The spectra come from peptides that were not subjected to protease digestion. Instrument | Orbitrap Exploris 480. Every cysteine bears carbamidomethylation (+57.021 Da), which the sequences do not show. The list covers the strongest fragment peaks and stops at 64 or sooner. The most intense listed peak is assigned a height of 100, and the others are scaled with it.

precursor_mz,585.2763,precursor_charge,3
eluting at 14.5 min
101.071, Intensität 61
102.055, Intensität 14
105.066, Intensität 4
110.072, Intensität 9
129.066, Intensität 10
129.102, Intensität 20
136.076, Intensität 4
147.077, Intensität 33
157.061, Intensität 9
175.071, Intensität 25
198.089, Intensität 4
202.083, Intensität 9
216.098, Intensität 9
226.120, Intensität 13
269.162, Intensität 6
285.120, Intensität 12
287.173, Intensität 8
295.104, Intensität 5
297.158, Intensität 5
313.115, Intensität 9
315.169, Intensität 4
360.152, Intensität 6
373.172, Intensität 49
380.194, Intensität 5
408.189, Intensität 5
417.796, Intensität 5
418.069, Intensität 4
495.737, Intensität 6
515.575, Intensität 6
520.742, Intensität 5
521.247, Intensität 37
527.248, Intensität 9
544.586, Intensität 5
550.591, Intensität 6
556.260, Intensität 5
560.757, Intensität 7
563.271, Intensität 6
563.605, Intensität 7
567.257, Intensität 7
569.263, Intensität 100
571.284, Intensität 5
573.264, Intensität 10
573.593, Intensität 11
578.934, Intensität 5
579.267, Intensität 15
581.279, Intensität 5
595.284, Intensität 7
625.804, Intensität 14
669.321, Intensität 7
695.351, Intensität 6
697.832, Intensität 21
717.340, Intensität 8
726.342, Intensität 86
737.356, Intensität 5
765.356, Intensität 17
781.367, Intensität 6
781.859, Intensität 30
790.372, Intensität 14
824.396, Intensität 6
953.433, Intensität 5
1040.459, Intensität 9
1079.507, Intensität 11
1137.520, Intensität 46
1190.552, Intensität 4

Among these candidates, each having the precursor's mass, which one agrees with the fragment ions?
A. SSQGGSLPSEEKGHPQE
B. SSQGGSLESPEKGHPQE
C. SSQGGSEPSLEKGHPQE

A, peptide SSQGGSLPSEEKGHPQE.

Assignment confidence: 99%
Fragment annotation:
- Q immonium, 101.071
- E immonium, 102.055
- H immonium, 110.072
- a2, 147.077
- b2-H2O, 157.061
- b2, 175.071
- internal-SQ-H2O, 198.089
- internal-GGS, 202.083
- internal-SQ, 216.098
- internal-PQ, 226.120
- b3-H2O, 285.120
- internal-EKG-H2O, 297.158
- internal-EKG, 315.169
- b4, 360.152
- y3, 373.172
- y9 2+, 520.742
- y15 3+, 527.248
- y16 3+, 556.260
- y5, 567.257
- y10 2+, 569.263
- prec-H2O 3+, 579.267
- y11 2+, 625.804
- y12 2+, 669.321
- y6, 695.351
- y13 2+, 697.832
- y14-H2O 2+, 717.340
- y14 2+, 726.342
- y15-H2O 2+, 781.367
- y15-NH3 2+, 781.859
- y15 2+, 790.372
- y7, 824.396
- y8, 953.433
- y9, 1040.459
- y10, 1137.520